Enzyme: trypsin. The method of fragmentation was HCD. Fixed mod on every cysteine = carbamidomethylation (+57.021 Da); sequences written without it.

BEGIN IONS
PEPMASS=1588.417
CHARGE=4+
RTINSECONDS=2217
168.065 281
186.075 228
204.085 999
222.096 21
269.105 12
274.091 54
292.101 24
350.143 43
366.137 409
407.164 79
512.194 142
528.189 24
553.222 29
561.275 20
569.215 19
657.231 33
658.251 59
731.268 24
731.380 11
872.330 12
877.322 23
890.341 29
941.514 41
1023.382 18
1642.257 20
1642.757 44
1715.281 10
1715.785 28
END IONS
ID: not identified
Measured neutral mass: 6349.639 Da